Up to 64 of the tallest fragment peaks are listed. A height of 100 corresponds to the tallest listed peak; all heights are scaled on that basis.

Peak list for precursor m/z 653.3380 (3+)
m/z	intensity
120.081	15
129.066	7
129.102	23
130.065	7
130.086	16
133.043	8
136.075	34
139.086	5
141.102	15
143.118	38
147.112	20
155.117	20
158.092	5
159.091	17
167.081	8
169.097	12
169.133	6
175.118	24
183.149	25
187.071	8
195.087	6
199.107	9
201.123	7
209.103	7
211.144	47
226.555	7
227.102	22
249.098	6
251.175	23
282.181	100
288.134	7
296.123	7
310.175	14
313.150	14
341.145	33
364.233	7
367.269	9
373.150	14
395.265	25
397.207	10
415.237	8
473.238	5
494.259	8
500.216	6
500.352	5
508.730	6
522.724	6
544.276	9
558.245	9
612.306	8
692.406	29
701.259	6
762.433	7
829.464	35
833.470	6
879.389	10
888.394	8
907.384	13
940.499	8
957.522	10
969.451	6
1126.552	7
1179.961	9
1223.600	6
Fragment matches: 147.112 = y(1) +K | 310.175 = y(2) +Y | 473.238 = y(3) +Y | 544.276 = y(4) +A | 1126.552 = y(9) | 1223.600 = y(10) +P | 612.306 = y(10)++ | 211.144 = b(2) +(+26)-LA | 282.181 = b(3) +A | 395.265 = b(4) +L | 129.102 = y(1)-H2O | 130.086 = y(1)-NH3 | 183.149 = a(2) | 367.269 = a(4) | 341.145 = int. PEN | 373.150 = int. DWA | 397.207 = int. PAID | 494.259 = int. PPAID | 136.075 = Imm-Y | 159.091 = Imm-W
Proposed sequence: (+26)-LAALPENPPAIDWAYYK
Chance of being right: 0.90
Alternative assignments: none
Monoisotopic mass: 1956.9985 Da; Mass error: -3.3 ppm; Explained intensity: 47%; Bond coverage: 9 of 16; Protein's organism: Homo sapiens; Neutral mass: 1956.992 Da; Order not shown by the fragments: L1-A2, P5-N7, P9-W13

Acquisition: The sample comes from Homo sapiens. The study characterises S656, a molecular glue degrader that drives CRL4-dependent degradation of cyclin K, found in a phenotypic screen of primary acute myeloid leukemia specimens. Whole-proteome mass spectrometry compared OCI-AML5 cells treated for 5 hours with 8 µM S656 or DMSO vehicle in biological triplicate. The proteins were cleaved with trypsin. These are HCD spectra acquired on Q Exactive HF.